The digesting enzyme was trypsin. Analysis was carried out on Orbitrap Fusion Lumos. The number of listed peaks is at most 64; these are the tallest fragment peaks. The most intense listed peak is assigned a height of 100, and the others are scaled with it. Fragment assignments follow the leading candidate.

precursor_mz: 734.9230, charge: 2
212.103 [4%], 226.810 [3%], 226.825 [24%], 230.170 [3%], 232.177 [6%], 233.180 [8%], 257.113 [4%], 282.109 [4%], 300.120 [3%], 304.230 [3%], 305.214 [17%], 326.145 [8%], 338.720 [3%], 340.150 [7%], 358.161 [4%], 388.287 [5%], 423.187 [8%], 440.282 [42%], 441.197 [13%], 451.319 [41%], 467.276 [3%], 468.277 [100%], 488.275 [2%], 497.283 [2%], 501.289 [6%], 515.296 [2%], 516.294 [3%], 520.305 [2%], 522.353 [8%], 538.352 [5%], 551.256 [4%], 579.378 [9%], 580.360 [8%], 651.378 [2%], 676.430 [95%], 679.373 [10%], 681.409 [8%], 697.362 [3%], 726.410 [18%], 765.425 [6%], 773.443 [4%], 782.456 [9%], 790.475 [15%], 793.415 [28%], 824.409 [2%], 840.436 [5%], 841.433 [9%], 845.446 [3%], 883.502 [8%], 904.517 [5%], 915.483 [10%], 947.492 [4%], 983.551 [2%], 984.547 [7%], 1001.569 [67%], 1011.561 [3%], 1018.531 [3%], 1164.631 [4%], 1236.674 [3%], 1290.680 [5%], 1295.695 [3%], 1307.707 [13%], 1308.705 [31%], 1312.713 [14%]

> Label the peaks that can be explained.
int(PN) at 212.103; tag ion at 305.214; int(PNN) at 326.145; y4++ at 338.720; a1+ at 440.282; y1+ at 451.319; b1+ at 468.277; y7++ at 501.289; y2+ at 522.353; int(PNNPGA) at 551.256; y3+ at 579.378; a3+ at 651.378; y4+ at 676.430; b3+ at 679.373; precursor-NH3++ at 726.410; a4+ at 765.425; y5-NH3+ at 773.443; y5+ at 790.475; b4+ at 793.415; y6+ at 904.517; b6+ at 947.492; y7-NH3+ at 984.547; y7+ at 1001.569; b7+ at 1018.531

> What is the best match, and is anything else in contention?
(+304.21)-YPNNPGAK(+304.21) (prob. 99%)

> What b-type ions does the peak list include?
b1, b3, b4, b6 and b7.